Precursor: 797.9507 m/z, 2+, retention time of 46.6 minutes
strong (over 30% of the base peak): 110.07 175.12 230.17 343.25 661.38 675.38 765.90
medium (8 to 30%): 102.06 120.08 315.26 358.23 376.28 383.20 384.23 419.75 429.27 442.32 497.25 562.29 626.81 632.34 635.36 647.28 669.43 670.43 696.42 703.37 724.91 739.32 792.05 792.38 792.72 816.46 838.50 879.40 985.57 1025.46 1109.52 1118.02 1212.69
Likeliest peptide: (+229.16)-GAAPAVAAFLGGHVQ 99%
PTMs: a TMT 6/10/11-plex tag on the N-terminus
Chemical formula: C70[13C]4H116N19[15N]O19
Calculated monoisotopic mass: 1593.8830 Da
Matched intensity: 36%
Bond coverage: 9 of 14
From protein: Tripartite tricarboxylate transporter substrate binding protein (DQK91_02530, A0A6P1ZLY3)
Position in protein: 185-199
Taxon: Oceanidesulfovibrio marinus
Cleavage: one end was not made by the enzyme
Order not fixed by the main ion series: G1-A2, P4-V6
Labelled peaks:
383.20  y3
497.25  y5
358.23  b2
429.27  b3
696.42  b6
838.50  b8
985.57  b9
1212.69  b12
675.38  b13^2
724.91  b14^2
110.07  immonium H
120.08  immonium F
230.17  tag ion

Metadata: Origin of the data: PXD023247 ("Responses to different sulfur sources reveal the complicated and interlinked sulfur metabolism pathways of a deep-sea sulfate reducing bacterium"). Species: Oceanidesulfovibrio marinus. Experimental condition: run type: fraction series; strain: CS1; material: cells. Proteins were cut into peptides with trypsin. Note that the data were acquired on Q Exactive Plus with HCD fragmentation.